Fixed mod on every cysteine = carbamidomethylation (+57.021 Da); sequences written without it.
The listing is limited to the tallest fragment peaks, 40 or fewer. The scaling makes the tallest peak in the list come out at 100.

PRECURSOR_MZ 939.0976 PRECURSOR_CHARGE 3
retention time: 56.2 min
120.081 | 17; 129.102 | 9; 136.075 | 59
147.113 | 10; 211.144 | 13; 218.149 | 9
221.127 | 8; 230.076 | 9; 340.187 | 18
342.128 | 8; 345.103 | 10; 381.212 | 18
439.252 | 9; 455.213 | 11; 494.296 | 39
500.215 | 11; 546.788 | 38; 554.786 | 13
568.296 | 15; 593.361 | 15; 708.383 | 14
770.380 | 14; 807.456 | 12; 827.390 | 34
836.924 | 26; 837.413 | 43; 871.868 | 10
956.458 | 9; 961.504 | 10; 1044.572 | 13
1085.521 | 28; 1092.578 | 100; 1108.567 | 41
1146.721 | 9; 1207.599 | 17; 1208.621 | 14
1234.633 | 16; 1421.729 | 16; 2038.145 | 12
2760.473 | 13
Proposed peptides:
1. PLEVEMAGIEYM[Oxidation]NDDPGMVDVLYAK | moderate
2. PLEVEM[Oxidation]AGIEYMNDDPGMVDVLYAK | very low
From protein: Activating signal cointegrator 1 complex subunit 1 (ASCC1, Q8N9N2)
Protein positions: 244-268
Species: Homo sapiens
Neutral mass: 2814.271 Da
Assigned peaks (top candidate):
120.081 | 17 = unassigned; 129.102 | 9 = y1-H2O; 136.075 | 59 = immonium Y
147.113 | 10 = y1; 211.144 | 13 = b2; 218.149 | 9 = y2
221.127 | 8 = unassigned; 230.076 | 9 = internal-ND; 340.187 | 18 = b3
342.128 | 8 = unassigned; 345.103 | 10 = internal-NDD; 381.212 | 18 = y3
439.252 | 9 = b4; 455.213 | 11 = unassigned; 494.296 | 39 = y4
500.215 | 11 = internal-PGMVD; 546.788 | 38 = y10(2+); 554.786 | 13 = unassigned
568.296 | 15 = b5; 593.361 | 15 = y5; 708.383 | 14 = y6
770.380 | 14 = b7; 807.456 | 12 = y7; 827.390 | 34 = b8
836.924 | 26 = unassigned; 837.413 | 43 = unassigned; 871.868 | 10 = unassigned
956.458 | 9 = unassigned; 961.504 | 10 = unassigned; 1044.572 | 13 = unassigned
1085.521 | 28 = unassigned; 1092.578 | 100 = y10; 1108.567 | 41 = unassigned
1146.721 | 9 = unassigned; 1207.599 | 17 = y11; 1208.621 | 14 = unassigned
1234.633 | 16 = unassigned; 1421.729 | 16 = unassigned; 2038.145 | 12 = unassigned
2760.473 | 13 = unassigned

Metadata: Sample source (organism): Homo sapiens. Peptides were generated by digestion with trypsin. For these spectra the fragmentation method was HCD.